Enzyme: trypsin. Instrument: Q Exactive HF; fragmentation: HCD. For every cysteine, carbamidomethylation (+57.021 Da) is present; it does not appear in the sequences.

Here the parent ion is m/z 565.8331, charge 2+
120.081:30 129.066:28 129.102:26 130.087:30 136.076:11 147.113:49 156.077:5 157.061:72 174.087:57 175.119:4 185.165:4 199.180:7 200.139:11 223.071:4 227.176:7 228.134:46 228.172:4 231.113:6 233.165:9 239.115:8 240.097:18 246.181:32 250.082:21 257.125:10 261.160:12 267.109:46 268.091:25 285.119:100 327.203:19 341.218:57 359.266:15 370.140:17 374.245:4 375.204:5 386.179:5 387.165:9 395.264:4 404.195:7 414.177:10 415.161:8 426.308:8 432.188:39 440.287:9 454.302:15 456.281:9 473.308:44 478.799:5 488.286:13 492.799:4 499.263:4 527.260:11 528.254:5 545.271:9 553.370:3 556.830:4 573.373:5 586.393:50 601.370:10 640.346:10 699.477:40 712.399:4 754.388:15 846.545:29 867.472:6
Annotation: 120.08 -> imm(F), 129.07 -> a1, 129.10 -> y1-H2O, 130.09 -> y1-NH3, 147.11 -> y1, 157.06 -> b1, 199.18 -> int LI-CO, 200.14 -> int IN-CO, 227.18 -> int LI, 228.13 -> int IN, 228.17 -> y2-H2O, 233.17 -> int FL-CO, 246.18 -> y2, 257.13 -> a2, 261.16 -> int FL, 267.11 -> b2-H2O, 268.09 -> b2-NH3, 285.12 -> b2, 327.20 -> int NLV, 341.22 -> int LIN, 359.27 -> y3, 374.25 -> int FLI, 404.20 -> a3, 414.18 -> b3-H2O, 415.16 -> b3-NH3, 432.19 -> b3, 440.29 -> int INLV, 454.30 -> int LINL, 456.28 -> y4-NH3, 473.31 -> y4, 488.29 -> int FLIN, 527.26 -> b4-H2O, 545.27 -> b4, 556.83 -> parent-H2O++, 586.39 -> y5, 640.35 -> b5-H2O, 699.48 -> y6, 754.39 -> b6-H2O, 846.55 -> y7, 867.47 -> b7-H2O
Ranking:
  (fo)-QQFLINLVK (moderate, 80%)
  anything else (very low, 20%)
Precursor neutral mass: 1129.652 Da